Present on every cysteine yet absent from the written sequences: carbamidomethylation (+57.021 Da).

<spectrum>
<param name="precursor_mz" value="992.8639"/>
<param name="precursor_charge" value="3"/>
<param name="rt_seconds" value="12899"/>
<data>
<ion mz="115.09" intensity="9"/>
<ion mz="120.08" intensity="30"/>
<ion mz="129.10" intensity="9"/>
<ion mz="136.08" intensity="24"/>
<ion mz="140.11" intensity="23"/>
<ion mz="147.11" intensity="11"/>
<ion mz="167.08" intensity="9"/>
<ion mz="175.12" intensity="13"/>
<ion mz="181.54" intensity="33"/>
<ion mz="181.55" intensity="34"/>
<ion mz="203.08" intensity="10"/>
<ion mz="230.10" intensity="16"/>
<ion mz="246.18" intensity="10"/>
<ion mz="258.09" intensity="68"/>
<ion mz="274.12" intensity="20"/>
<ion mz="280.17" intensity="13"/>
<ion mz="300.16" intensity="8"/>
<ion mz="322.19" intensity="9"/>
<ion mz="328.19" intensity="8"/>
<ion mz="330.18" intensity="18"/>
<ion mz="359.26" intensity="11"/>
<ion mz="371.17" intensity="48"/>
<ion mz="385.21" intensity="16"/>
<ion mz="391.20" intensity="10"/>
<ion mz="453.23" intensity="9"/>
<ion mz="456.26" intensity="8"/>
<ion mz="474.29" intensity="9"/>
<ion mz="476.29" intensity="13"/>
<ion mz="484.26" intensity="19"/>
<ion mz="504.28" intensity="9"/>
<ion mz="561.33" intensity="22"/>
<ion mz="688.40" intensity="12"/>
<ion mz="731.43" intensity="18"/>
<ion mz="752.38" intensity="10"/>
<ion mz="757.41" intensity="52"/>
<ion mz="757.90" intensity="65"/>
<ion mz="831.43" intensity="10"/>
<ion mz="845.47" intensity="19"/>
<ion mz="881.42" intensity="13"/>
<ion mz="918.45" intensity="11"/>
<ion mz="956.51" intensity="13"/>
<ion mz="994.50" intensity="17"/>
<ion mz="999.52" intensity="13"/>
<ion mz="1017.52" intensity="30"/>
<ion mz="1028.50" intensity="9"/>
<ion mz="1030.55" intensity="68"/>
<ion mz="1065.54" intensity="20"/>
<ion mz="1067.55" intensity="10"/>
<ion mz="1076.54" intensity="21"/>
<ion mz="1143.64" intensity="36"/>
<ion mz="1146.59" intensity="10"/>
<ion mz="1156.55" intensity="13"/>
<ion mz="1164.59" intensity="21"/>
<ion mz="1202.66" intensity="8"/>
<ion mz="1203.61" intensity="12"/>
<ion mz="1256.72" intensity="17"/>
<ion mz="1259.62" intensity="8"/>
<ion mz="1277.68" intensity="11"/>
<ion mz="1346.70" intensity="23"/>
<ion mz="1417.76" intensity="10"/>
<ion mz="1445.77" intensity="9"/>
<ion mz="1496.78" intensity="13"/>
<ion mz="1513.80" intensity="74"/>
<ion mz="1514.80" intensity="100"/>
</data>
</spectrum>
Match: GLYGIK(+56.03)DDVFLSVPCILGQNGISDLVK
Conf.: 90%
Mods: propionylation on K6
Monoisotopic mass: 2975.5678 Da
Matched intensity: 72%
Backbone bonds with an ion: 18 of 26
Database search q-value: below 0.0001
Protein: L-lactate dehydrogenase A chain (LDHA, P00338)
Precursor neutral mass: 2975.570 Da
Annotation:
mz,ion
1514.80,y14 13C
1513.80,y14
258.09,internal-PC
1030.55,y10
757.90,y14^2+ 13C
757.41,y14^2+
371.17,internal-PCI
1143.64,y11
1017.52,b9
120.08,imm. F
136.08,imm. Y
1346.70,b12-H2O
561.33,y5
1164.59,b10
274.12,internal-CI
845.47,y8
484.26,internal-PCIL
731.43,y7
1256.72,y12
230.10,internal-PC-CO
1496.78,y14-NH3
999.52,b9-H2O
476.29,a5
956.51,y9-NH3
688.40,b6
147.11,y1
918.45,b8
1277.68,b11
359.26,y3
246.18,y2
391.20,b4
1146.59,b10-H2O
474.29,y4
1445.77,b13-H2O
504.28,b5
129.10,y1-H2O
300.16,internal-K(+56.03)D
328.19,internal-DLV

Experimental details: Organisms in this study: Escherichia coli and Homo sapiens. Sample details: strain: A549; material: cells; treatment: no fixation; dose: 1 mM labeling reagent; time: 30 min labeling; medium: Ham's F-12K with 10% FBS. Cleaved with trypsin. Instrument used: Orbitrap Eclipse. Fragmentation used: HCD.